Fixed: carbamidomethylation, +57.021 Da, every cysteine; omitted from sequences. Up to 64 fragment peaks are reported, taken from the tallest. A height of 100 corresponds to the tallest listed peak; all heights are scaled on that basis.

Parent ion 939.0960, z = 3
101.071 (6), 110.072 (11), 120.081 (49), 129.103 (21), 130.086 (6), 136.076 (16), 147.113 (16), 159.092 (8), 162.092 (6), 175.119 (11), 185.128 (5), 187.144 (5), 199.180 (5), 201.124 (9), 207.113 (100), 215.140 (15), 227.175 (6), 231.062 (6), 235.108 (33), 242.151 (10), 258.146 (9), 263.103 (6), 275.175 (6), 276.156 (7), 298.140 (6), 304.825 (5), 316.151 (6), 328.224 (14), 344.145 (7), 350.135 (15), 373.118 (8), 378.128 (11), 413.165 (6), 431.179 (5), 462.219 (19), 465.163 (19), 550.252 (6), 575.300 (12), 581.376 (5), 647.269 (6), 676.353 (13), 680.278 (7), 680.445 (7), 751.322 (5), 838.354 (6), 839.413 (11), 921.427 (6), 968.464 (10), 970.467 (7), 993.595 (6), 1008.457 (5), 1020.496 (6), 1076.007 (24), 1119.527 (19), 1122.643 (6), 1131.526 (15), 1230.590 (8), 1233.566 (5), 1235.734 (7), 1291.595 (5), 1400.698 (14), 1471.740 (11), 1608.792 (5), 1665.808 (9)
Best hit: SFDDLSPDCLGHAGLVYEYTLGEEK, probability 99%
Modified residues: only the fixed ones
Molecular formula: C124H183N29O44S
Precursor error: -1.2 ppm
Bond coverage: 18 of 24
Protein: T-complex protein 1 subunit zeta (CCT6A, P40227)
Position in protein: 335-359
Measured neutral mass: 2814.266 Da
Residues the ladder does not order: S1-F2, P7-L10, G14-L15, G22-E23
Annotated peaks:
mz,ion
110.072,H immonium
120.081,F immonium
129.103,y1-H2O+
130.086,y1-NH3+
136.076,Y immonium
147.113,y1+
187.144,internal TL-CO
201.124,internal LS
207.113,a2+
215.140,internal TL
231.062,internal DD
235.108,b2+
242.151,internal AGL
258.146,y2-H2O+
263.103,internal FD
276.156,y2+
298.140,internal DLS-H2O
316.151,internal DLS
344.145,internal DDL
350.135,b3+
373.118,internal PDC
378.128,internal FDD
431.179,internal DDLS
462.219,y4+
465.163,b4+
575.300,y5+
647.269,b6-H2O+
676.353,y6+
839.413,y7+
968.464,y8+
1076.007,y19++
1119.527,y20++
1131.526,y9+
1230.590,y10+
1233.566,y22++
1400.698,y12+
1471.740,y13+
1608.792,y14+
1665.808,y15+

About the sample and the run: Species sampled: Homo sapiens. Recorded for this sample: material: liver tissue; method: LC-MS/MS, Q Exactive HF. Note that fragmentation was by HCD.